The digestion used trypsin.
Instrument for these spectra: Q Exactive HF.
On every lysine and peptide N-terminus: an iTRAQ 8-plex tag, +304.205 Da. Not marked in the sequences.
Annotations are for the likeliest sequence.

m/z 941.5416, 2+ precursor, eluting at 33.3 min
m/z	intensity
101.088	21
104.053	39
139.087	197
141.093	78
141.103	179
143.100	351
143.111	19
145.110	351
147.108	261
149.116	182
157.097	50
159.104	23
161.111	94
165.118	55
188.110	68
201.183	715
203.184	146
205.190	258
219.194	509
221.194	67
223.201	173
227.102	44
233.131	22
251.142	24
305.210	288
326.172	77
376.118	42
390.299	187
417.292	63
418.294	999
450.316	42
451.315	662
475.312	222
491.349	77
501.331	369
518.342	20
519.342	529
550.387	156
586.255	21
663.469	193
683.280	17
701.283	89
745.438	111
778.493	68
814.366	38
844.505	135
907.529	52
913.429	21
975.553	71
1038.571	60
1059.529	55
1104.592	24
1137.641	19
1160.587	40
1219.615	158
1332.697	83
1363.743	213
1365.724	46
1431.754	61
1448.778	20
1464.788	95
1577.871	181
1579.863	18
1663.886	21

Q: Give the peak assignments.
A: 104.053: immonium M | 227.102: int(PE) | 305.210: whole tag | 326.172: int(PEV) | 376.118: int(MED) | 390.299: a1 | 418.294: b1 | 451.315: y1 | 491.349: a2 | 501.331: b2-H2O | 519.342: b2 | 550.387: y2 | 586.255: int(PEVME) | 663.469: y3 | 701.283: int(PEVMED) | 745.438: b4 | 778.493: y4 | 844.505: b5 | 907.529: y5 | 975.553: b6 | 1038.571: y6 | 1104.592: b7 | 1137.641: y7 | 1219.615: b8 | 1332.697: b9 | 1363.743: y9 | 1431.754: b10 | 1464.788: y10

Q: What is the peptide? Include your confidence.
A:
1. LTPEVMEDLVK	very high, 99%

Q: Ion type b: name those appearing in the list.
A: b1, b2, b4, b5, b6, b7, b8, b9 and b10.

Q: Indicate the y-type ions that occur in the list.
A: y1, y2, y3, y4, y5, y6, y7, y9 and y10.